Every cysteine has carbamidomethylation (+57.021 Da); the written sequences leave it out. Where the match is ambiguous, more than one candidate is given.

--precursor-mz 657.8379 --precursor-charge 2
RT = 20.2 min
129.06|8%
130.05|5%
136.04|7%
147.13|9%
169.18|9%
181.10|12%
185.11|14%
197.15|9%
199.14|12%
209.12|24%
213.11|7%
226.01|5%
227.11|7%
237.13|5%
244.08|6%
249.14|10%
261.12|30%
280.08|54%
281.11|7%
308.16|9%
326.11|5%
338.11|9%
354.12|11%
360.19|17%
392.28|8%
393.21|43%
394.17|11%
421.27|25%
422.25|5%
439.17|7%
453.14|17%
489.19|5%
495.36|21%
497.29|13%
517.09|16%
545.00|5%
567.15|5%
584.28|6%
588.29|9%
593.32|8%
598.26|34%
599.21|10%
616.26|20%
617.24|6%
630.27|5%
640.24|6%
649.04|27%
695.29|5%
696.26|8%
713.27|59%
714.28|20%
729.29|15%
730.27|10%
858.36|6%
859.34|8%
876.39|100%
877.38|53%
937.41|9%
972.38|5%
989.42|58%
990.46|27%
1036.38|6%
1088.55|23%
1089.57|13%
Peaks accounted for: 147.13 y1 +K; 261.12 y2 +N; 360.19 y3 +V; 497.29 y4 +H; 598.26 y5 +T; 713.27 y6 +D; 876.39 y7 +Y; 989.42 y8 +L; 495.36 y8(2+); 1088.55 y9 +V; 545.00 y9(2+); 593.32 y10(2+) +P; 227.11 b2 +EP; 326.11 b3 +V; 439.17 b4 +L; 129.06 y1-18; 244.08 y2-17; 695.29 y6-18; 696.26 y6-17; 858.36 y7-18; 859.34 y7-17; 972.38 y8-17; 209.12 b2-18; 308.16 b3-18; 421.27 b4-18; 584.28 b5-18; 937.41 b8-18; 1036.38 b9-18; 199.14 a2; 649.04 precursor-18(2+); 136.04 imm Y; 599.21 y5 13C; 714.28 y6 13C; 877.38 y7 13C; 990.46 y8 13C; 1089.57 y9 13C
Sequences that fit: {"EPVLYDTHVNK": "99%"}
Monoisotopic mass: 1313.6616 Da
Mass error: -0.2 ppm
Bond coverage: 10 of 10
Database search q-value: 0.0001
Precursor neutral mass: 1313.661 Da

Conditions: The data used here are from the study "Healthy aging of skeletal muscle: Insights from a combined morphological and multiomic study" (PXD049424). Sample from Homo sapiens. Experimental condition: material: skeletal muscle biopsy; clinical group: healthy (no neuromuscular disorder); extract: whole tissue protein lysate, tryptic digest. Protease: trypsin. The peptide ions were fragmented by HCD; the mass spectrometer was Orbitrap Fusion Lumos. Expect fragment mass errors of up to 0.5 m/z.